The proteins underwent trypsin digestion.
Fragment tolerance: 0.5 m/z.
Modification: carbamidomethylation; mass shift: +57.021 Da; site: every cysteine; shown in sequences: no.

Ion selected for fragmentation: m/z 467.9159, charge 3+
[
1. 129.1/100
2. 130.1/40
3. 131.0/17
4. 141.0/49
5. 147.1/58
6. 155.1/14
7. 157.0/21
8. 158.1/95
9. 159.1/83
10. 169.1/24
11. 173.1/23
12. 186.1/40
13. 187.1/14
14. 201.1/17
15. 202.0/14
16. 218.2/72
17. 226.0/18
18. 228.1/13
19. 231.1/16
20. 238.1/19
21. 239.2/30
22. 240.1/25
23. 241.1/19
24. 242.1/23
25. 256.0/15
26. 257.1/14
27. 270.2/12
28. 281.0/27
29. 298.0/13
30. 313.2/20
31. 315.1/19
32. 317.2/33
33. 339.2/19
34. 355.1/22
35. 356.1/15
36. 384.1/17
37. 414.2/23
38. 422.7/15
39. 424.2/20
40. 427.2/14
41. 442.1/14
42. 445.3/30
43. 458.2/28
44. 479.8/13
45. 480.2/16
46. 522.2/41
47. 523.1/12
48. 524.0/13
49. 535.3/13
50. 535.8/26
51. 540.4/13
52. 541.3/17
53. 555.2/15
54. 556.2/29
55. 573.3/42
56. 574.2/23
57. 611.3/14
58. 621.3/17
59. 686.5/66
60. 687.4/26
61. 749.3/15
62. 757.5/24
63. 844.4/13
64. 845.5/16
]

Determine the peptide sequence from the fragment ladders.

The precursor m/z of 467.9159 at charge 3+ translates to a neutral mass of 1400.726 Da.

y ladder, read from the C-terminal end, beginning with water plus a proton (19.018):
y1 147.1: +128.1 = K/Q
y2 218.2: +71.1 = A
y3 317.2: +99.0 = V
y4 445.3: +128.1 = K/Q
y5 573.3: +128.0 = K/Q
y6 686.5: +113.2 = L/I
y7 757.5: +71.0 = A
MH+ exceeds the last y ion by 644.2, corresponding to an open gap

Stepping through the b ions from the N-terminus, beginning from a proton (1.007):
b2 186.1: +185.1 = tentatively A + N, or G + K/Q, order unknown
b3 315.1: +129.0 = E

Between the cleavages of b 315.1 and y 757.5, by the precursor mass: 330.1 = an open gap

What the steps support is {185.1}E{330.1}AL(K/Q)(K/Q)VA(K/Q); they leave the rest open. Each L may be isoleucine.

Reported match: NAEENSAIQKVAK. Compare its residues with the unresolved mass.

185.1 Da is NA, whose residues add up to 185.080.
330.1 Da is ENS, whose residues add up to 330.118.
Its calculated mass is 1400.726 Da, and the precursor gives 1400.726.

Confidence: high
Explained peaks: y1-H2O 129.1, y1 147.1, a2 158.1, b2-NH3 169.1, b2 186.1, y2 218.2, b3 315.1, y3 317.2, y8^2 422.7, b4-NH3 427.2, y4 445.3, y5 573.3, y6 686.5, y6+i 687.4, y7 757.5